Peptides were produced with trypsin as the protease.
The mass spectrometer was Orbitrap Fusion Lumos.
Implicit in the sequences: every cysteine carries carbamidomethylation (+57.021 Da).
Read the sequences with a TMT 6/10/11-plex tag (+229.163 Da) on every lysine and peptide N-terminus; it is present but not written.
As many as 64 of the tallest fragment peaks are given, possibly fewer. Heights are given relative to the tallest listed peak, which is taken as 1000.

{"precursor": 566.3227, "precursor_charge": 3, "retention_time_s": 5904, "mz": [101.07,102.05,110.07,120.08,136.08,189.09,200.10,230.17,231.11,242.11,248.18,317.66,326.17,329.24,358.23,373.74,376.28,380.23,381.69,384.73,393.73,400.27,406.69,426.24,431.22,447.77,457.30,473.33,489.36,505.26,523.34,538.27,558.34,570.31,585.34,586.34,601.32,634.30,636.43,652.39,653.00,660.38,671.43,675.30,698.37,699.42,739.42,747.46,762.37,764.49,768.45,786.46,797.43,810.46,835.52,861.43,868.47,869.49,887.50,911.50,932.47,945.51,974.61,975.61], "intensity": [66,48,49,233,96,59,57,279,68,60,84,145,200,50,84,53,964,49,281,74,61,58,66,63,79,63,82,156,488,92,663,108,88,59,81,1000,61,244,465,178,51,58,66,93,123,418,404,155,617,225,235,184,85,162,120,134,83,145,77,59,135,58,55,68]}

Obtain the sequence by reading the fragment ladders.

In neutral form, the 3+ precursor at m/z 566.3227 has a mass of 1695.946 Da.

y ions, from the C-terminus, starting at water plus a proton (19.018):
y1 376.28: +357.26 = K(+229.16)
y2 523.34: +147.06 = F
y3 652.39: +129.05 = E
y4 739.42: +87.03 = S
y5 810.46: +71.04 = A
y6 911.50: +101.04 = T
Final y -> MH+: 785.45 = an unread stretch

b ladder from the N-terminus, baseline proton = 1.007:
b2 400.27: +399.26 = a gap (could be A + V, or G + L/I, after taking off the terminal +229.16, in either order)
b3 457.30: +57.03 = G
b4 586.34: +129.04 = E
b5 699.42: +113.08 = L/I
b6 786.46: +87.04 = S
b7 887.50: +101.04 = T

These steps get as far as [399.26]GELSTASEFK, leaving the gaps open. L stands for leucine or isoleucine, which have the same mass.

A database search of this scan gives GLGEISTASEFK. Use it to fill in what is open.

[TMT6plex]-GL accounts for the 399.26 gap (calc. 399.268).
Whole peptide: calculated 1695.945 Da, measured 1695.946.

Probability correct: 0.99
Fragment annotation:
- 586.34: b4
- 376.28: y1
- 523.34: y2
- 699.42: b5
- 739.42: y4
- 230.17: cleaved tag
- 768.45: b6-H2O
- 120.08: immonium F
- 786.46: b6
- 652.39: y3
- 810.46: y5
- 869.49: b7-H2O
- 558.34: a4
- 457.30: b3
- 887.50: b7
- 671.43: a5
- 189.09: internal ST
- 911.50: y6
- 400.27: b2
- 102.05: immonium E